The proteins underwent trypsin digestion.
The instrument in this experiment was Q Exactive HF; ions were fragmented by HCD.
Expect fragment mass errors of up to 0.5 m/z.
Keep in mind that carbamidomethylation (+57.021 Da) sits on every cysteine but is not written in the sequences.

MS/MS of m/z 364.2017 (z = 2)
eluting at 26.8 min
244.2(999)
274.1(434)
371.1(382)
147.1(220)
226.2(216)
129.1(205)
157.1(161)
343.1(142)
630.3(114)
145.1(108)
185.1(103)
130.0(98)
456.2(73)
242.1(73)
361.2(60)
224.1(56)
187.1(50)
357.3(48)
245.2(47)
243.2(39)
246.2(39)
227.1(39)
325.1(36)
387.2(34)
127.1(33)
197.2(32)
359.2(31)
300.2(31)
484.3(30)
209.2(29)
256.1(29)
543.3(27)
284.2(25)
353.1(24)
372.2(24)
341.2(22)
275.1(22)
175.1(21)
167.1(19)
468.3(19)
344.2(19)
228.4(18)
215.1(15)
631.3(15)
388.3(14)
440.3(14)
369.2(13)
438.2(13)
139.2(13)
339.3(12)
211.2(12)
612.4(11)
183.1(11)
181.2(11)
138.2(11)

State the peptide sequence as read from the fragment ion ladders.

Neutral precursor mass: 726.389 Da, from m/z 364.2017 at charge 2+.

y-ion series, C-terminus onward, starting at 19.018 (water plus a proton):
y1 147.1: +128.1 = K/Q
y2 244.2: +97.1 = P
y3 357.3: +113.1 = L/I
y? 543.3: +186.0 = perhaps W, or A + D, or E + G, or S + V (order unknown)
y? 630.3: +87.0 = S
Difference between MH+ and the last y ion: 97.1 = P

Start at 1.007 (a proton) and follow the b series from the N-terminus:
b2 185.1: +184.1 = perhaps A + L/I, or P + S (order unknown)
b3 242.1: +57.0 = G
b4 371.1: +129.0 = E
b5 484.3: +113.2 = L/I
The whole peptide (MH+ - H2O) lies 225.1 above the last b ion, matching perhaps K/Q + P (order unknown)

The matching peptide is PSGEIPK; 726.391 Da is its calculated mass. These steps cannot tell L from I or K from Q.

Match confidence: 0.99
Marked peaks:
244.2 y2
371.1 b4
147.1 y1
226.2 y2-18
129.1 y1-18
157.1 a2
343.1 a4
630.3 y6
185.1 b2
456.2 a5
242.1 b3
224.1 b3-18
357.3 y3
484.3 b5
543.3 y5
353.1 b4-18
372.2 b4 isotope
631.3 y6 isotope